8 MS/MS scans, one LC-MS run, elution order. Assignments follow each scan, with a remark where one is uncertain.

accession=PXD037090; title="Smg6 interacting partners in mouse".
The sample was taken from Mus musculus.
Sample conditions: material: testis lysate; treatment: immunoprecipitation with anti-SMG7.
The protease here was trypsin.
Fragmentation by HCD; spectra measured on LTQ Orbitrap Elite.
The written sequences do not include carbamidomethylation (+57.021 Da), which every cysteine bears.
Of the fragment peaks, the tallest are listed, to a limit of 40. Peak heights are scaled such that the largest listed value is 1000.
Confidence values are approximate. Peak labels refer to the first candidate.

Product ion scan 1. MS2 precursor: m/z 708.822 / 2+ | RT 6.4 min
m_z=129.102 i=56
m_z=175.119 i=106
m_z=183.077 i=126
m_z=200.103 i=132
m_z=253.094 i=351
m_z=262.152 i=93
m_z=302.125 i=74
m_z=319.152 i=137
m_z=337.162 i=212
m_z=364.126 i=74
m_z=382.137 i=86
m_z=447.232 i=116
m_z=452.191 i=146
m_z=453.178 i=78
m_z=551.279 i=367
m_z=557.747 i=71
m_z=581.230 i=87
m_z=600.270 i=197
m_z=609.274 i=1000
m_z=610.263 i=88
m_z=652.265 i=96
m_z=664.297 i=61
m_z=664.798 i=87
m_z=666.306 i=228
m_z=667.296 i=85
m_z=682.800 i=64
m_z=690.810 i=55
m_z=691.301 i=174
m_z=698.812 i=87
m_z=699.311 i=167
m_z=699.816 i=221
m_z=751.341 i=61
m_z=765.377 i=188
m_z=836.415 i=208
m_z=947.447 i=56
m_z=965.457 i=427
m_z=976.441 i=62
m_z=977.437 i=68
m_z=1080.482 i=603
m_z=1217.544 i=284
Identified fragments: none made
Leading candidate: no confident match

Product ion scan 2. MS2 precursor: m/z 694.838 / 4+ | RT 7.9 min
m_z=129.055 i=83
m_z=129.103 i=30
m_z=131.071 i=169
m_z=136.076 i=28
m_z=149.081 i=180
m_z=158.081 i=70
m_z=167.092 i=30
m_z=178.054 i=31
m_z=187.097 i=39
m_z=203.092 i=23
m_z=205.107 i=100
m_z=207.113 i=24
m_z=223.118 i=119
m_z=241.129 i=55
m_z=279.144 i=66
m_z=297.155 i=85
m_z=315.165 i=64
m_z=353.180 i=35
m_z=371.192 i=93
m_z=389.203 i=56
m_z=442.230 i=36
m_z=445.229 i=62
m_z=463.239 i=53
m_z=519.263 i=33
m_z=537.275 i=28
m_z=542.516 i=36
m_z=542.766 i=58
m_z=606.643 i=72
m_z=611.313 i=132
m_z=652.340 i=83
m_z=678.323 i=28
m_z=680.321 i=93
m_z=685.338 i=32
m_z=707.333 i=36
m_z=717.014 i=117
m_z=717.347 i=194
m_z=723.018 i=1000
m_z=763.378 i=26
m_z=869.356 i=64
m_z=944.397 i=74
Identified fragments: none made
Leading candidate: no peptide assigned

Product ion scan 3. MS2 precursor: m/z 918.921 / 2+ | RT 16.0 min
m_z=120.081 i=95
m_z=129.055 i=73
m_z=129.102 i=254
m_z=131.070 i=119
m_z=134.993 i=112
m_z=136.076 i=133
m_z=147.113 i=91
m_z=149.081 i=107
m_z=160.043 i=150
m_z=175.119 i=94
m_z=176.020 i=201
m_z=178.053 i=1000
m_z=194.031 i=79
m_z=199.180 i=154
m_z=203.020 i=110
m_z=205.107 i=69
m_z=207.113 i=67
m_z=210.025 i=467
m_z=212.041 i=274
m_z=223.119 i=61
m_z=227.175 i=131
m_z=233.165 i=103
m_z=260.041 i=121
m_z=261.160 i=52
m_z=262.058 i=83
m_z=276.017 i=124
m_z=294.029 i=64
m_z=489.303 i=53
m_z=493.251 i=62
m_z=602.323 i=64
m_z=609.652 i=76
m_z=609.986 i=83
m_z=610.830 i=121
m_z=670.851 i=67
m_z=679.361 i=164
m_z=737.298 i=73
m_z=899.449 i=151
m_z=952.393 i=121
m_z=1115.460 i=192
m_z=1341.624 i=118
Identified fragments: {"y1": 147.113, "y1-H2O": 129.102, "a2": 207.113, "imm(Y)": 136.076}
Leading candidate: AYGDMYDLSTSTQEKK [toss-up, 55%]

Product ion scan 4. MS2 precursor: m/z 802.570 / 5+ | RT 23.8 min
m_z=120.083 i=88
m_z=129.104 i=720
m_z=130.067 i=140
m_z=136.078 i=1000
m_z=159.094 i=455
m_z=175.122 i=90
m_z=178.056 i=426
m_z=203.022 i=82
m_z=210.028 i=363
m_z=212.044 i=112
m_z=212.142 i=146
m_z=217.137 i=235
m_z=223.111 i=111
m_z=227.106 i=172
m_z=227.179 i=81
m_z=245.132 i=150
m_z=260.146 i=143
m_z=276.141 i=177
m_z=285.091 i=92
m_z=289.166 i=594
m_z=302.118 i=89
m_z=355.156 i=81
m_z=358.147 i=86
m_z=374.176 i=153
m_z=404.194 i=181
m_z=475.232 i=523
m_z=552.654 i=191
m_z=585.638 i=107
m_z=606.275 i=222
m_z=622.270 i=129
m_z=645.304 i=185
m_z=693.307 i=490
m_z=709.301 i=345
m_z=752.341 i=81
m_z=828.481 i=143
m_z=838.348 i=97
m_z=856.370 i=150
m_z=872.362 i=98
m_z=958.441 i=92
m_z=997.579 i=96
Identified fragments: {"y1": 175.122, "y2": 289.166, "y3": 404.194, "y4": 475.232, "y5": 606.275, "y6": 693.307, "y7": 856.370, "b2": 260.146, "PF-CO internal": 217.137, "EP internal": 227.106, "PF internal": 245.132, "WD internal": 302.118, "PEF internal": 374.176, "PEFYWD internal": 838.348, "imm(F)": 120.083, "imm(Y)": 136.078, "imm(W)": 159.094}
Leading candidate: MKPFPM[+15.9949]EPYNHNPSEVKVPEFYWDSSYSMADNR [toss-up, 60%]; else M[+15.9949]KPFPMEPYNHNPSEVKVPEFYWDSSYSMADNR [long shot, 25%]
The doubt is over which residue is modified.

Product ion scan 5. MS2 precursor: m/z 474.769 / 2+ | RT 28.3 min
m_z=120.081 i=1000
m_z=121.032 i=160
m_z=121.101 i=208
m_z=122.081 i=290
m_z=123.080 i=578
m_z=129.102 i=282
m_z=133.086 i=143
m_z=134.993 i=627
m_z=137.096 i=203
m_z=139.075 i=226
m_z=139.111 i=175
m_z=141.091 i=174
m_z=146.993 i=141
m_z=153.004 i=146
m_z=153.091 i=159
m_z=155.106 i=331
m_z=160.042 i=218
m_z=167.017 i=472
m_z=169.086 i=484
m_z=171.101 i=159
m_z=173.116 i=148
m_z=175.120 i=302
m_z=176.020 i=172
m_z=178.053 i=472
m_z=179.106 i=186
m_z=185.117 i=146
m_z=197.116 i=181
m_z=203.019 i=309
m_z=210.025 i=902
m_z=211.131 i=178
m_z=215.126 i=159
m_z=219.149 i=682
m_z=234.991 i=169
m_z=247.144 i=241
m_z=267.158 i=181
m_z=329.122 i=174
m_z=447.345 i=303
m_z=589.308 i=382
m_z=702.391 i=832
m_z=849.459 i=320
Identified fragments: {"y1": 175.120, "y4": 589.308, "y5": 702.391, "y6": 849.459, "b2": 247.144, "a2": 219.149, "imm(F)": 120.081}
Leading candidate: VFLDWLR [likely, 70%]

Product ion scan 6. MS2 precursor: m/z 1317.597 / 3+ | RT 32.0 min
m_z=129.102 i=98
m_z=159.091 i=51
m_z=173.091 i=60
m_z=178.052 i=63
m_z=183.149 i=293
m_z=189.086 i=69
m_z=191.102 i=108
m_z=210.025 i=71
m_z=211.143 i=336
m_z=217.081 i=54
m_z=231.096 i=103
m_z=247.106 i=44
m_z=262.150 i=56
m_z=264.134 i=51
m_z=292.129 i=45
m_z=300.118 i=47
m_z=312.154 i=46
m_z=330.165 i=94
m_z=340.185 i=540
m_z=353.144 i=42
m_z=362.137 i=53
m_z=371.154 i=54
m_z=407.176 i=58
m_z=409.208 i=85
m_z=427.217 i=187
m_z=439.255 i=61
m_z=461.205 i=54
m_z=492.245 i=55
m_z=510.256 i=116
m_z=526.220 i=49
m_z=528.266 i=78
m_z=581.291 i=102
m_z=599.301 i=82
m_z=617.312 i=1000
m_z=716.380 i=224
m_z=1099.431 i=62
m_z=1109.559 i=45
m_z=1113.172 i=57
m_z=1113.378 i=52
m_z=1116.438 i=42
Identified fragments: none made
Leading candidate: no peptide assigned

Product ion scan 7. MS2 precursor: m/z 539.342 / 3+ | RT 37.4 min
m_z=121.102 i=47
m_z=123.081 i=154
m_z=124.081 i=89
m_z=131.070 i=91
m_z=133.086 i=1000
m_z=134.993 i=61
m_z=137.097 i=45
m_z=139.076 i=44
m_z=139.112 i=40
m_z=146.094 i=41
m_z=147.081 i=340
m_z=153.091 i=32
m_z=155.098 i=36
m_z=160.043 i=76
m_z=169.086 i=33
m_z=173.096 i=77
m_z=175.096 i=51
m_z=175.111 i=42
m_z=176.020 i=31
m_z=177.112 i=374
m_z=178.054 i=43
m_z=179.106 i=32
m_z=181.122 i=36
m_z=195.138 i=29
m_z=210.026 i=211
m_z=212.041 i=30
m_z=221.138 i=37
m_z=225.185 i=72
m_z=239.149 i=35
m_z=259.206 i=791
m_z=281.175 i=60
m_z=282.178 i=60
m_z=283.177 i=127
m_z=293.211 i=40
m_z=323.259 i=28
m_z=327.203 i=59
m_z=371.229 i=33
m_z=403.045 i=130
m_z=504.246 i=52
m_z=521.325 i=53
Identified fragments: none made
Leading candidate: no confident match

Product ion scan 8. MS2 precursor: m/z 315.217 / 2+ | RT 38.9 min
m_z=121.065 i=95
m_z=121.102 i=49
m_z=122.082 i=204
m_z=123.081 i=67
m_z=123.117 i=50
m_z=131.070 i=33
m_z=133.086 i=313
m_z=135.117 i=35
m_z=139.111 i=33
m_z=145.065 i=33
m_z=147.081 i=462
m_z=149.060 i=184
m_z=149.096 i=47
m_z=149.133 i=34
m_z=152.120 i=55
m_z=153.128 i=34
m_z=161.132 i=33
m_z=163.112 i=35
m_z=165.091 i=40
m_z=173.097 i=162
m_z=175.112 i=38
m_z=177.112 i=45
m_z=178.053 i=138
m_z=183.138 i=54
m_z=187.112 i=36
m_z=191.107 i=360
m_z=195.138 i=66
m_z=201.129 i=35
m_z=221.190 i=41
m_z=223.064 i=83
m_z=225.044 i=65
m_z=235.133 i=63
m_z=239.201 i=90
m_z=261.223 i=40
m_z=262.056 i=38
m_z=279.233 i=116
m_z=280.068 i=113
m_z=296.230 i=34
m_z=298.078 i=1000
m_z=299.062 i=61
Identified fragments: none made
Leading candidate: unassigned